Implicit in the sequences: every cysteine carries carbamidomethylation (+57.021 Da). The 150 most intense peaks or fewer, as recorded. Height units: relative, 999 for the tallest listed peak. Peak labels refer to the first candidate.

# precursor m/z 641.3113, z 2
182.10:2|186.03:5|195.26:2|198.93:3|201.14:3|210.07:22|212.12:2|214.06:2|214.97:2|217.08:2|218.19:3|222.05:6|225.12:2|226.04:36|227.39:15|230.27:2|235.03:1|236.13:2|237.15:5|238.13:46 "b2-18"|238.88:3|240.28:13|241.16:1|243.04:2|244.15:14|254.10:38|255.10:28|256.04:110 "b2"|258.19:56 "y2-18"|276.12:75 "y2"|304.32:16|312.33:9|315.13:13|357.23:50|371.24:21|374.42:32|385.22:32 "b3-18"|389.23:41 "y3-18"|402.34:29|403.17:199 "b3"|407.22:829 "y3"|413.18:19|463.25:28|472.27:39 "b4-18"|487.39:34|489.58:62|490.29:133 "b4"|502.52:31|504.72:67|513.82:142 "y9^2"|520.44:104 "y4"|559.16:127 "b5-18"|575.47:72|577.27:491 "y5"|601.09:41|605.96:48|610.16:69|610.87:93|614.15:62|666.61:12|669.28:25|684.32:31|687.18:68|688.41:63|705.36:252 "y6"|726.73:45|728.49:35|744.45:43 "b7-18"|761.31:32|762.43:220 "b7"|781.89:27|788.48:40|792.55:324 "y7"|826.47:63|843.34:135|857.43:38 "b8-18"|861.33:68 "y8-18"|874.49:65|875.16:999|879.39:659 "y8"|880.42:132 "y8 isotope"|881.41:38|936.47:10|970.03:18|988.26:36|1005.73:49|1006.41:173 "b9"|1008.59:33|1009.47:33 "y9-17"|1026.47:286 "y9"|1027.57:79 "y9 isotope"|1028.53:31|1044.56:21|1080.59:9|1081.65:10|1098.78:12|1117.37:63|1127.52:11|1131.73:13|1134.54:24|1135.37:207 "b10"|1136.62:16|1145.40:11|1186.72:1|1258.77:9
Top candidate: (fo)-NLFSSQGIMEK
Probability: 0.90
Could also be: none close
Mods: formylation on the N-terminus; Calculated mass: 1280.6071 Da; Mass error: +0.7 ppm; Cleavages seen: 9 of 10; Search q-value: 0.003; Protein: Small ribosomal subunit protein bS16 (rpsP, P21474); Species: Bacillus subtilis; Measured neutral mass: 1280.608 Da; Order taken from the database: N1-L2

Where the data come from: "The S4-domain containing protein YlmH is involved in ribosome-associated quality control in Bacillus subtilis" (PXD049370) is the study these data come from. Sample: Bacillus subtilis subsp. subtilis str. 168. Protease: trypsin. Spectra were acquired on Q Exactive Plus. Fragment masses are of low resolution, good to about 0.5 m/z.